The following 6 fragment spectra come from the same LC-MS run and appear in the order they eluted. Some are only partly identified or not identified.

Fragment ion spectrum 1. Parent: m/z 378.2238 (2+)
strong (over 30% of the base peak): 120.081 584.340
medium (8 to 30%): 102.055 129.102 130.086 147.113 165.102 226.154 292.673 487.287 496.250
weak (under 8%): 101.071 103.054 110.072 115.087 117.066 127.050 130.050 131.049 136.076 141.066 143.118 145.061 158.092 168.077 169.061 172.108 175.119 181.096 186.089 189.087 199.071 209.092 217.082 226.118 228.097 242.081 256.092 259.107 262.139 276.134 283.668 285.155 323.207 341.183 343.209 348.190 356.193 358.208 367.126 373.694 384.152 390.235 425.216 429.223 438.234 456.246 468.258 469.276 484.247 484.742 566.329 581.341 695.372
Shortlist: none found

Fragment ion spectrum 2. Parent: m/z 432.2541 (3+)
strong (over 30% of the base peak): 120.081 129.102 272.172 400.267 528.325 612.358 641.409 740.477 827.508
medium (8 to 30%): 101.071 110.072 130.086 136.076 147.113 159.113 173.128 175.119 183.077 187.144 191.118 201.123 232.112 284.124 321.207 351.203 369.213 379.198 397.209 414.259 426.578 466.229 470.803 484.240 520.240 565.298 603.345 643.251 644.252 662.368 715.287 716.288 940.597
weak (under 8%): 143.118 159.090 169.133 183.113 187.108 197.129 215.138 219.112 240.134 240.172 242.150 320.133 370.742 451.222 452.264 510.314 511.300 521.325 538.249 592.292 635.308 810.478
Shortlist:
1) AQ(-17.03)ATISVLQKPR [likely, 75%]
2) something unlisted [long shot, 25%]
Fragment matches:
175.12: y_1
272.17: y_2
400.27: y_3
528.33: y_4
641.41: y_5
321.21: y_5(2+)
740.48: y_6
370.74: y_6(2+)
827.51: y_7
414.26: y_7(2+)
940.60: y_8
470.80: y_8(2+)
521.33: y_9(2+)
612.36: y_11(2+)
183.08: b_2
510.31: y_4-H2O
511.30: y_4-NH3
810.48: y_7-NH3
451.22: b_5-NH3
538.25: b_6-NH3
426.58: precursor-NH3(3+)
159.11: internal SV-CO
173.13: internal IS-CO
183.11: internal IS-H2O
187.11: internal SV
187.14: internal TI-CO
197.13: internal TI-H2O
201.12: internal IS
215.14: internal TI
242.15: internal LQ
284.12: internal Q(-17.03)AT
397.21: internal Q(-17.03)ATI
101.07: Imm-Q

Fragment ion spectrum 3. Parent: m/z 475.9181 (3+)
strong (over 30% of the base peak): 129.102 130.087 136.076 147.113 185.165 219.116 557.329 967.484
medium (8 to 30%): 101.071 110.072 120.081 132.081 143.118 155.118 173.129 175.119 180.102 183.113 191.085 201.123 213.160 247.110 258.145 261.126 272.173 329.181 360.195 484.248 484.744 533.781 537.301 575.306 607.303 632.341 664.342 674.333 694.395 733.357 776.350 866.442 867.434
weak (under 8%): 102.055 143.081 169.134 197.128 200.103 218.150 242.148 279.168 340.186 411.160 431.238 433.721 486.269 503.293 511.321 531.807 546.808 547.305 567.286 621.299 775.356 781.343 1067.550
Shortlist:
1) VIM(+15.99)VTGDHPIT(+27.99)AK [very likely, 90%]
Explained intensity: 58%; Bonds covered: 8 of 12
Fragment matches:
147.11: y_1
218.15: y_2
557.33: y_5
279.17: y_5(2+)
694.40: y_6
866.44: y_8
433.72: y_8(2+)
967.48: y_9
484.25: y_9(2+)
533.78: y_10(2+)
607.30: y_11(2+)
213.16: b_2
360.20: b_3
129.10: y_1-H2O
130.09: y_1-NH3
201.12: y_2-NH3
329.18: y_3-H2O
185.17: a_2
219.12: internal M(+15.99)V-CO
247.11: internal M(+15.99)V
258.15: internal VTG
261.13: internal IM(+15.99)
340.19: internal PIT(+27.99)
411.16: internal TGDH
110.07: Imm-H

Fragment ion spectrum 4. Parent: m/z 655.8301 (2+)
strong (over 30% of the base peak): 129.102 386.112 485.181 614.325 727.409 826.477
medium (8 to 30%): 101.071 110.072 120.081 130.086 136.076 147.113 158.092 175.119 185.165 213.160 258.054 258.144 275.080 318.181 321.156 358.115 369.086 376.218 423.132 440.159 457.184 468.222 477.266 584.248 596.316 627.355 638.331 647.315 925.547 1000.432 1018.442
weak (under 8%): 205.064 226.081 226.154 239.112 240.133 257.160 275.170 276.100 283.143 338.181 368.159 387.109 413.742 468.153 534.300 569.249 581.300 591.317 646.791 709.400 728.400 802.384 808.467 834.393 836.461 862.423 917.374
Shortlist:
1) C(+57.02)NQ(-17.03)VVLHTTQK [likely, 70%]
2) C(+57.02)N(-17.03)QVVLHTTQK [long shot, 5%]
3) something unlisted [long shot, 25%]
The site of the modification is ambiguous.
Fragment matches, assuming the first:
147.11: y_1
275.17: y_2
376.22: y_3
477.27: y_4
614.33: y_5
727.41: y_6
826.48: y_7
413.74: y_7(2+)
925.55: y_8
275.08: b_2
386.11: b_3
485.18: b_4
584.25: b_5
834.39: b_7
468.22: b_8(2+)
129.10: y_1-H2O
130.09: y_1-NH3
257.16: y_2-H2O
258.14: y_2-NH3
596.32: y_5-H2O
709.40: y_6-H2O
808.47: y_7-H2O
258.05: b_2-NH3
369.09: b_3-NH3
468.15: b_4-NH3
358.12: a_3
457.18: a_4
647.32: precursor-NH3(2+)
185.17: internal VL-CO
213.16: internal VL
226.08: internal NQ(-17.03)
239.11: internal HT
101.07: Imm-Q
110.07: Imm-H

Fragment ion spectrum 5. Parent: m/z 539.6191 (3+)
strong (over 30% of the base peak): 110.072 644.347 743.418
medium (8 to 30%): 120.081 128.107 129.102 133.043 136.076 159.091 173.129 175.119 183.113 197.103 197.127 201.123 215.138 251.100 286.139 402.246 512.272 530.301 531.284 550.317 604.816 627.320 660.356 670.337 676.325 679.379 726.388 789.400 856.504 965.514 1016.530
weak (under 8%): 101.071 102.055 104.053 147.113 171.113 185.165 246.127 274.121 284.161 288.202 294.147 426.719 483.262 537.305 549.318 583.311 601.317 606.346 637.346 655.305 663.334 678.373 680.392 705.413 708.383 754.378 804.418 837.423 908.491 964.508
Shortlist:
1) VTS(+27.99)LTAC(+57.02)LVNQNLR [toss-up, 55%]
2) VTSLT(+27.99)AC(+57.02)LVNQNLR [long shot, 25%]
3) something unlisted [long shot, 20%]
The site of the modification is ambiguous.
Fragment matches, assuming the first:
175.12: y_1
288.20: y_2
402.25: y_3
530.30: y_4
644.35: y_5
743.42: y_6
856.50: y_7
1016.53: y_8
201.12: b_2
601.32: b_6
627.32: y_5-NH3
726.39: y_6-NH3
183.11: b_2-H2O
512.27: b_5-H2O
583.31: b_6-H2O
173.13: a_2
101.07: Imm-Q
133.04: Imm-C(cam)

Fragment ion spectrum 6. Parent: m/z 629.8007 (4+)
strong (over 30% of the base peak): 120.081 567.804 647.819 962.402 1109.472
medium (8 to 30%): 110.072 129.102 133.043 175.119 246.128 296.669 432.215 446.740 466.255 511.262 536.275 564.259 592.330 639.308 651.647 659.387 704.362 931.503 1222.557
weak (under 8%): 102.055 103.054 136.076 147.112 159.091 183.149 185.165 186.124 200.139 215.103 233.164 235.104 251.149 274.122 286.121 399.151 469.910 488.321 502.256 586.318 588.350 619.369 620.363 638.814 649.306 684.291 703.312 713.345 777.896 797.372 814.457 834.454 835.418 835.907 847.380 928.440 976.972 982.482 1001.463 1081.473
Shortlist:
1) C(+39.99)GILHPGEDFLC(+57.02)LEGKDFNRR [toss-up, 50%]
2) something unlisted [toss-up, 50%]
Fragment matches:
175.12: y_1
592.33: y_4
296.67: y_4(2+)
446.74: y_7(2+)
511.26: y_8(2+)
567.80: y_9(2+)
647.82: y_10(2+)
432.22: y_10(3+)
704.36: y_11(2+)
469.91: y_11(3+)
777.90: y_12(2+)
928.44: y_15(2+)
976.97: y_16(2+)
651.65: y_16(3+)
564.26: b_5
847.38: b_8
962.40: b_9
1109.47: b_10
1222.56: b_11
502.26: y_8-H2O(2+)
638.81: y_10-H2O(2+)
639.31: y_10-NH3(2+)
286.12: a_3
1081.47: a_10
186.12: internal GK
246.13: internal LC(+57.02)-CO
251.15: internal LH
274.12: internal LC(+57.02)
399.15: internal PGED
102.06: Imm-E
110.07: Imm-H
120.08: Imm-F
133.04: Imm-C(cam)

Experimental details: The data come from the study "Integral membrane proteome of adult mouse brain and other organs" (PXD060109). The sample comes from Mus musculus. Recorded for this sample: genotype: wild type; material: forebrain; extract: integral membrane fraction (carbonate-extracted); time: adult. Cleavage enzyme: trypsin.